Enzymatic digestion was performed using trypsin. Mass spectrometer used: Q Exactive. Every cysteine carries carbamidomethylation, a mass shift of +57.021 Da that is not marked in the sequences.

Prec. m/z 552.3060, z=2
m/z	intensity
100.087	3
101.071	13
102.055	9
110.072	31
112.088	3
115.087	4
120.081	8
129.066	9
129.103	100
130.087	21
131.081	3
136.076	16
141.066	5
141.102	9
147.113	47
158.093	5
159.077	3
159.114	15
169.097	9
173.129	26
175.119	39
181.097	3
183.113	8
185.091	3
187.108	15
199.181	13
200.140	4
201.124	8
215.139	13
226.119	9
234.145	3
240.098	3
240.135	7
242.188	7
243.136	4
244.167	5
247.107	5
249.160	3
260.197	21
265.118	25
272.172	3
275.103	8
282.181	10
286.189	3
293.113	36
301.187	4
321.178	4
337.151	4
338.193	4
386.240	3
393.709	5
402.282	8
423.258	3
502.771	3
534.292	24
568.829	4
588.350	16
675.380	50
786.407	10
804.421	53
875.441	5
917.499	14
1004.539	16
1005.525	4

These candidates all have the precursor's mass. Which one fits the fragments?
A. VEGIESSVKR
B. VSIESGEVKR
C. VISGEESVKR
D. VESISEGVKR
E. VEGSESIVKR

Chosen: B (VSIESGEVKR).

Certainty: almost certain, 99%
Peak labels: 102.055: imm. E, 112.088: imm. R-NH3, 158.093: y1-NH3+, 159.114: a2+, 169.097: b2-H2O+, 175.119: y1+, 187.108: b2+, 282.181: b3-H2O+, 286.189: y2-NH3+, 338.193: y6++, 393.709: y7-H2O++, 402.282: y3+, 502.771: y9++, 588.350: y5+, 675.380: y6+, 786.407: y7-H2O+, 804.421: y7+, 917.499: y8+, 1004.539: y9+